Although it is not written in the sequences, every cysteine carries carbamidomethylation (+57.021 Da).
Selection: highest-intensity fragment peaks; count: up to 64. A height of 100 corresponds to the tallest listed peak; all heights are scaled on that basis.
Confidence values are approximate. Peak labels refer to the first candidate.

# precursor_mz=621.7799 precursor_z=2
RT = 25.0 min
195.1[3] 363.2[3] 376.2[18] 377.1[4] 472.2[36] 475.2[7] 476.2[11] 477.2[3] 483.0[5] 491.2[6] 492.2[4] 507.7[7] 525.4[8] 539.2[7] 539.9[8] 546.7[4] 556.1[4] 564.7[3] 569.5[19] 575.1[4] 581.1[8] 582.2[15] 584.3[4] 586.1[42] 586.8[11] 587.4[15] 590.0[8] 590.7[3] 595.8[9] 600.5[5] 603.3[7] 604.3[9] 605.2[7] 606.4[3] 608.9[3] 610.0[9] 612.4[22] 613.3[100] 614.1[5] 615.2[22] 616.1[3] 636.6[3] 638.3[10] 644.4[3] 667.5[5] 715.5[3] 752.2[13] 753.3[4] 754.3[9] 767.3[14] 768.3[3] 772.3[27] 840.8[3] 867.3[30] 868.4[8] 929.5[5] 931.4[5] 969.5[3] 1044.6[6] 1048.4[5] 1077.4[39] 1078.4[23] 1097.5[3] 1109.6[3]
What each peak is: y3 +PIM(ox) 376.2, y4 +D 491.2, y5 +M(ox) 638.3, y6 +E 767.3, y9 +PAL 1048.4, b2 +GH 195.1, b4 +PA 363.2, b5 +L 476.2, b6 +E 605.2, b7 +M(ox) 752.2, b8 +D 867.3, b10 +PI 1077.4, y3 13C 377.1, b5 13C 477.2, b6 13C 606.4, b7 13C 753.3, y6 13C 768.3, b8 13C 868.4, b10 13C 1078.4
Possible identities:
1) GHPALEM(ox)DPIM(ox) 99%
Modified residues: oxidation on M7 and oxidation on M11; Molecular formula: C52H83N13O18S2; Monoisotopic mass: 1241.5420 Da; Matched intensity: 30%; Protein match: CO-methylating acetyl-CoA synthase (acsB, A0AAC9W319); Protein positions: 705-715; Organism: Eubacterium limosum; Order not fixed by the main ion series: G1-H2, P3-A4, P9-I10

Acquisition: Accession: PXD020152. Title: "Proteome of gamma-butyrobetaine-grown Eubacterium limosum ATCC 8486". This sample is of Eubacterium limosum origin. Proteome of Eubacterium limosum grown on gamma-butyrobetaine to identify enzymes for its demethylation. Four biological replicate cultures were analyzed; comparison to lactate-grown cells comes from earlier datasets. Sample conditions: strain: ATCC 8486; genome: CP019962.1; material: cells; treatment: gamma-butyrobetaine as growth substrate; dose: 50 mM; medium: defined anaerobic low salt medium. Proteins were digested with trypsin. The peptides were measured on Orbitrap Fusion. Low-resolution MS/MS; allow 0.5 m/z on fragment masses.